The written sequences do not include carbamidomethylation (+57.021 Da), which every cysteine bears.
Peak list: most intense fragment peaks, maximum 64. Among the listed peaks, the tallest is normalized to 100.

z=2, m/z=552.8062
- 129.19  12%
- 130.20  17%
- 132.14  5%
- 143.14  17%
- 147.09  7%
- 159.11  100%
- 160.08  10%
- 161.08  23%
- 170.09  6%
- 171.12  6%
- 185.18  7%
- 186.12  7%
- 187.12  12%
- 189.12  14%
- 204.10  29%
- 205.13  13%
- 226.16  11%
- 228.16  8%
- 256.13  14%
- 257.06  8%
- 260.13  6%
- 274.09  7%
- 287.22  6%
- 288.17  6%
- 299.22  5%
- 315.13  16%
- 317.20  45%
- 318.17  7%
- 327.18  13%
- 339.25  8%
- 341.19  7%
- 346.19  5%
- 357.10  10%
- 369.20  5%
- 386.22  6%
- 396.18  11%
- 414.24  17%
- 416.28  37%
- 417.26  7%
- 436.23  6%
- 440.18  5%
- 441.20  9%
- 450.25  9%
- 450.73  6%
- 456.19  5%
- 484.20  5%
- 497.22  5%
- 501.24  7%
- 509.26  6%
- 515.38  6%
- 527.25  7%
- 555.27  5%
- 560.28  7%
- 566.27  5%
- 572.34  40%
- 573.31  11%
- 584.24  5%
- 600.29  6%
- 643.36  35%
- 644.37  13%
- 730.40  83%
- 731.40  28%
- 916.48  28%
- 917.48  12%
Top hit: STWSAGVVLGK, 0.99
Monoisotopic mass: 1103.5975 Da; Mass error: +0.3 ppm; Matched intensity: 62%; Bond coverage: 10 of 10; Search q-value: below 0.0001; From protein: Phenylalanine--tRNA ligase beta subunit (pheT, Q113M0); Measured neutral mass: 1103.598 Da; Order taken from the database: none
Fragment assignments: 159.11 = imm W; 730.40 = y8; 317.20 = y3; 572.34 = y6; 416.28 = y4; 643.36 = y7; 204.10 = y2; 731.40 = y8 M+1; 916.48 = y9; 161.08 = a2; 189.12 = b2; 644.37 = y7 M+1; 917.48 = y9 M+1; 187.12 = y2-NH3; 573.31 = y6 M+1; 357.10 = b3-H2O; 186.12 = y2-H2O; 417.26 = y4 M+1; 147.09 = y1; 509.26 = y10(2+); 515.38 = y5; 299.22 = y3-H2O; 555.27 = y6-NH3

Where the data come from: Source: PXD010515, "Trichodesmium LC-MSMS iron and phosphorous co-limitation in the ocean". The sample material stems from Trichodesmium erythraeum IMS101. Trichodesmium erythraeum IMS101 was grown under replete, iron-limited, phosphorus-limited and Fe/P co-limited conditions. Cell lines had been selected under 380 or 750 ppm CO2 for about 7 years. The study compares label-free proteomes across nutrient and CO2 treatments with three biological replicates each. Recorded for this sample: strain: IMS101. The peptides come from proteins digested with trypsin. Instrument of acquisition: Orbitrap Fusion. Low-resolution MS/MS; allow 0.5 m/z on fragment masses.